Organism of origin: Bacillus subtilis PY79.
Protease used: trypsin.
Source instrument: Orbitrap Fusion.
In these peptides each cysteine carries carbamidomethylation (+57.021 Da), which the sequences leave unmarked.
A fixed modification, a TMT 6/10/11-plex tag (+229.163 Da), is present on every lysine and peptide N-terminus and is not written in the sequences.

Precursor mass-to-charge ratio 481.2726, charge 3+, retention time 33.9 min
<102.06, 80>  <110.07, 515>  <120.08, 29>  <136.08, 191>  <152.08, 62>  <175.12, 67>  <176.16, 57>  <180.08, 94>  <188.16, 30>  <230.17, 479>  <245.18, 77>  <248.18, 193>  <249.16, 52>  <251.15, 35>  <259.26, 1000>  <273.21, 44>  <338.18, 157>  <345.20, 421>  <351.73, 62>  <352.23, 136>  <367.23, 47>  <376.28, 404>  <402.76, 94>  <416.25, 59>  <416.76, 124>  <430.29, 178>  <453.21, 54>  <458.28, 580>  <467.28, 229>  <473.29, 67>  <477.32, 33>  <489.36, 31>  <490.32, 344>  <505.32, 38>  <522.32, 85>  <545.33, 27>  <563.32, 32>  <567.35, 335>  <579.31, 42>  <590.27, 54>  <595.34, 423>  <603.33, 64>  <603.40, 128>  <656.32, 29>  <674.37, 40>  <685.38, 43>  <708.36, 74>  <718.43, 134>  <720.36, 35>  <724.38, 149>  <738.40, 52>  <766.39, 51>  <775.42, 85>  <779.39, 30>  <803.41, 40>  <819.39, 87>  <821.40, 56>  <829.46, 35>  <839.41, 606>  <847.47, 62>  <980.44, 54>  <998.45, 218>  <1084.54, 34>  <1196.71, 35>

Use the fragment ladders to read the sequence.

In neutral form, the 3+ precursor at m/z 481.2726 has a mass of 1440.796 Da.

y ladder, read from the C-terminal end, beginning with water plus a proton (19.018):
y1 376.28: +357.26 = K(+229.16)
y2 490.32: +114.04 = N
y3 603.40: +113.08 = L/I
y4 718.43: +115.03 = D
y5 847.47: +129.04 = E
MH+ exceeds the last y ion by 594.33, corresponding to residues not identified by this step

The b series goes from the N-terminus, and its starting value is a proton (1.007):
b1 345.20: +344.19 = D with the terminal +229.16
b2 458.28: +113.08 = L/I
b3 595.34: +137.06 = H
b4 724.38: +129.04 = E
b5 839.41: +115.03 = D
Gap between the last b ion and the whole peptide (MH+, less water): 584.38 = residues not identified by this step

The matching peptide is DIHEDINK; 1440.798 Da is its calculated mass. These steps cannot tell L from I.

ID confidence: confident
Peak annotations: 376.28 = y(1), 490.32 = y(2), 603.40 = y(3), 718.43 = y(4), 847.47 = y(5), 345.20 = b(1), 458.28 = b(2), 595.34 = b(3), 724.38 = b(4), 839.41 = b(5), 473.29 = y(2)-NH3, 829.46 = y(5)-H2O, 821.40 = b(5)-H2O, 430.29 = a(2), 567.35 = a(3), 251.15 = internal-IH, 102.06 = imm(E), 110.07 = imm(H), 230.17 = cleaved tag